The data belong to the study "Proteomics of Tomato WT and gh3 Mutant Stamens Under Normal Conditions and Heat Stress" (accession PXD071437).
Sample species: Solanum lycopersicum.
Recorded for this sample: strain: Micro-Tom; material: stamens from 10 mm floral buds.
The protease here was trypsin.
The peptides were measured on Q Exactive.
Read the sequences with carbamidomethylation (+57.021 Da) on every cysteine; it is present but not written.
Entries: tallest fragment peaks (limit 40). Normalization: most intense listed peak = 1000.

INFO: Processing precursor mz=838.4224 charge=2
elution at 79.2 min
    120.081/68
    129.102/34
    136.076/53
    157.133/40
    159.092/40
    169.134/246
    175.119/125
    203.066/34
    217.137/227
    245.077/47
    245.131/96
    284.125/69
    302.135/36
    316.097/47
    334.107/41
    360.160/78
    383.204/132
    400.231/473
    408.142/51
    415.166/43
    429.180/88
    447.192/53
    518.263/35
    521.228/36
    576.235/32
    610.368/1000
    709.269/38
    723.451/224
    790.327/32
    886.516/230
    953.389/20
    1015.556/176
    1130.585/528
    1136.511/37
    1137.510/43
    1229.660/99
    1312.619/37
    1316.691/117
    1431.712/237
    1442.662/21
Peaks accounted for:
175.12,y1
400.23,y3
610.37,y5
723.45,y6
886.52,y7
1015.56,y8
1130.59,y9
1229.66,y10
1316.69,y11
1431.71,y12
245.13,b2
360.16,b3
447.19,b4
790.33,b7
953.39,b8
383.20,y3-NH3
429.18,b4-H2O
217.14,a2
203.07,DS internal
245.08,DE internal
284.13,DSV-H2O internal
302.14,DSV internal
316.10,MDS-H2O internal
334.11,MDS internal
408.14,DEY internal
521.23,DEYI internal
136.08,immonium Y
Leading candidate: LMDSVDEYIPIPQR
Match confidence: very strong, 99%
Alternative assignments: -
PTMs: none | Chemical formula: C74H118N18O24S | Monoisotopic mass: 1674.8287 Da | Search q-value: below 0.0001 | Organism: Solanum lycopersicum